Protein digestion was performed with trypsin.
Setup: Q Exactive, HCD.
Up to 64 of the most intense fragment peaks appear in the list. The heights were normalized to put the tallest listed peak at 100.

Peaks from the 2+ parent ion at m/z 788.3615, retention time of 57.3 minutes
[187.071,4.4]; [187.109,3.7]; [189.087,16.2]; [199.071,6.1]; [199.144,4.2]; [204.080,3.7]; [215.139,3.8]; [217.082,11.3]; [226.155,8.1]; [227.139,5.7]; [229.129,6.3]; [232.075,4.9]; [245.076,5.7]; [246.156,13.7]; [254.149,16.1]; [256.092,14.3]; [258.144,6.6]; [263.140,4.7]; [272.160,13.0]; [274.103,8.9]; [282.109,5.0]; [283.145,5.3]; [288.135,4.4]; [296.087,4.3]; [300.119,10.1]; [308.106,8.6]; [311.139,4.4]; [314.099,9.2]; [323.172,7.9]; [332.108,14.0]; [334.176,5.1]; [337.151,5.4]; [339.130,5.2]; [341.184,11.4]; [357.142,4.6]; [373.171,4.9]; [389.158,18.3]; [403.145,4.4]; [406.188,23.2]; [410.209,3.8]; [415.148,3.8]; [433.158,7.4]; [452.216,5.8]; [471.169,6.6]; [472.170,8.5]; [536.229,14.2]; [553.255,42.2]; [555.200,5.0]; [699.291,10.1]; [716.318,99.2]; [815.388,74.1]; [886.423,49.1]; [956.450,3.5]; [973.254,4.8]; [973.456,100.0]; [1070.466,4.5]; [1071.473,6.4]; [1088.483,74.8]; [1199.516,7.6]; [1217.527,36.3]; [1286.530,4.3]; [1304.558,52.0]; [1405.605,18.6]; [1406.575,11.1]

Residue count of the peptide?
Residue count: 13.

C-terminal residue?
R = arginine.

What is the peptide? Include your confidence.
(+57.02)-LTSEDSAVYFC(+57.02)AR (good, 85%)

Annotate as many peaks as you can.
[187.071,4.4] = ?; [187.109,3.7] = ?; [189.087,16.2] = internal TS; [199.071,6.1] = internal SE-H2O; [199.144,4.2] = ?; [204.080,3.7] = internal C(+57.02)A-CO; [215.139,3.8] = ?; [217.082,11.3] = internal SE; [226.155,8.1] = ?; [227.139,5.7] = ?; [229.129,6.3] = y2-NH3; [232.075,4.9] = internal C(+57.02)A; [245.076,5.7] = internal ED; [246.156,13.7] = y2; [254.149,16.1] = b2-H2O; [256.092,14.3] = internal DSA-H2O; [258.144,6.6] = internal SAV; [263.140,4.7] = internal VY; [272.160,13.0] = b2; [274.103,8.9] = internal DSA; [282.109,5.0] = ?; [283.145,5.3] = internal YF-CO; [288.135,4.4] = ?; [296.087,4.3] = ?; [300.119,10.1] = ?; [308.106,8.6] = internal FC(+57.02); [311.139,4.4] = internal YF; [314.099,9.2] = internal SED-H2O; [323.172,7.9] = ?; [332.108,14.0] = internal SED; [334.176,5.1] = internal AVY; [337.151,5.4] = ?; [339.130,5.2] = ?; [341.184,11.4] = b3-H2O; [357.142,4.6] = ?; [373.171,4.9] = internal DSAV; [389.158,18.3] = y3-NH3; [403.145,4.4] = internal EDSA; [406.188,23.2] = y3; [410.209,3.8] = internal VYF; [415.148,3.8] = ?; [433.158,7.4] = internal TSED; [452.216,5.8] = ?; [471.169,6.6] = internal YFC(+57.02); [472.170,8.5] = ?; [536.229,14.2] = y4-NH3; [553.255,42.2] = y4; [555.200,5.0] = ?; [699.291,10.1] = y5-NH3; [716.318,99.2] = y5; [815.388,74.1] = y6; [886.423,49.1] = y7; [956.450,3.5] = ?; [973.254,4.8] = ?; [973.456,100.0] = y8; [1070.466,4.5] = y9-H2O; [1071.473,6.4] = ?; [1088.483,74.8] = y9; [1199.516,7.6] = y10-H2O; [1217.527,36.3] = y10; [1286.530,4.3] = ?; [1304.558,52.0] = y11; [1405.605,18.6] = y12; [1406.575,11.1] = ?

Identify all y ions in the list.
y2, y3, y4, y5, y6, y7, y8, y9, y10, y11 and y12.

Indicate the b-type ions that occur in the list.
b2.

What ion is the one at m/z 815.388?
The ion y6 gives the peak at m/z 815.388; it corresponds to the last 6 residues (VYFCAR), charge 1+.